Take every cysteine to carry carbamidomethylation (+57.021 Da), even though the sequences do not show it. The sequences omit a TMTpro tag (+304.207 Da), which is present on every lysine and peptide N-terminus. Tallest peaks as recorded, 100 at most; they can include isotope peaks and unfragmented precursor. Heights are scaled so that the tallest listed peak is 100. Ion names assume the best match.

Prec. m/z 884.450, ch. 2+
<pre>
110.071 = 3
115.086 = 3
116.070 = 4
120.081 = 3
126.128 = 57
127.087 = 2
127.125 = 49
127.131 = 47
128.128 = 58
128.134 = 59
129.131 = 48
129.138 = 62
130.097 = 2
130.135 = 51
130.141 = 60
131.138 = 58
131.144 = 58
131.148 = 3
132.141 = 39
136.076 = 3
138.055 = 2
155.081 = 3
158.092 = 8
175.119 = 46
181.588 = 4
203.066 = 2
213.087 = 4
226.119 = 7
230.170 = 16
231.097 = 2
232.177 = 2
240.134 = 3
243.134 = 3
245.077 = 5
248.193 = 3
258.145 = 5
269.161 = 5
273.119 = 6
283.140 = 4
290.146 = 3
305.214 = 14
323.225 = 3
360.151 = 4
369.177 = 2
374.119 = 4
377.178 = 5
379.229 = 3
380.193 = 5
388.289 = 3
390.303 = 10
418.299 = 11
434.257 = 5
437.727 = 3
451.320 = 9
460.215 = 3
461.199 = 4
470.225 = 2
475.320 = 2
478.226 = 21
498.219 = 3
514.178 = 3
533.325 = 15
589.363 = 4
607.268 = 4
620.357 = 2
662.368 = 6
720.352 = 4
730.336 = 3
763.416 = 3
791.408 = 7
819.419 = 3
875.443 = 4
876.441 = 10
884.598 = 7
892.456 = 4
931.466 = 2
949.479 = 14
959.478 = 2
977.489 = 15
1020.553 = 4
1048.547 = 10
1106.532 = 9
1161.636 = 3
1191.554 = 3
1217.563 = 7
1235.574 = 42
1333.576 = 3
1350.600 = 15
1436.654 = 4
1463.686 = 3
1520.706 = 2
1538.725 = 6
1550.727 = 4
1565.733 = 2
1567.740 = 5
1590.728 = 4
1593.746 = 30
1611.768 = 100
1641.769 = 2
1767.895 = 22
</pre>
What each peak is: 175.12 y1 +R | 290.15 y2 +D | 377.18 y3 +S | 478.23 y4 +T | 607.27 y5 +E | 720.35 y6 +I | 819.42 y7 +V | 876.44 y8 +G | 977.49 y9 +T | 1106.53 y10 +E | 1235.57 y11 +E | 1350.60 y12 +D | 418.30 b1 +I | 533.33 b2 +D | 662.37 b3 +E | 791.41 b4 +E | 892.46 b5 +T | 949.48 b6 +G | 1048.55 b7 +V | 1161.64 b8 +I | 158.09 y1-NH3 | 273.12 y2-NH3 | 360.15 y3-NH3 | 460.22 y4-H2O | 461.20 y4-NH3 | 959.48 y9-H2O | 1217.56 y11-H2O | 1333.58 y12-NH3 | 931.47 b6-H2O | 390.30 a1 | 763.42 a4 | 1020.55 a7 | 875.44 precursor-H2O 2+ | 1767.90 precursor | 203.07 int SD | 213.09 int ET-H2O | 231.10 int ET | 240.13 int TGV-H2O | 243.13 int IE | 245.08 int DE | 258.15 int TGV | 374.12 int DEE | 305.21 tag ion | 126.13 reporter | 127.13 reporter | 127.13 reporter | 128.13 reporter | 128.13 reporter | 129.13 reporter | 129.14 reporter | 130.14 reporter | 130.14 reporter | 131.14 reporter | 131.14 reporter | 131.15 reporter | 132.14 reporter
Matches:
* IDEETGVIETSDR [99%]
Modified residues: only the fixed ones; Calculated monoisotopic mass: 1766.8859 Da; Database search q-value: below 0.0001; Protein: FAT atypical cadherin 1 (Fat1, A0A1L1SQU7); Location: 1085-1097; Organism: Mus musculus; Precursor neutral mass: 1766.885 Da

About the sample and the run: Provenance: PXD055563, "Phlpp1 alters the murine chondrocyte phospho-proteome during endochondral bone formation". The biological source of the sample is Mus musculus. Recorded for this sample: material: chondrocytes; extract: total protein (unenriched); fraction: 06. Proteolytic enzyme: trypsin. These spectra were measured on Orbitrap Fusion Lumos.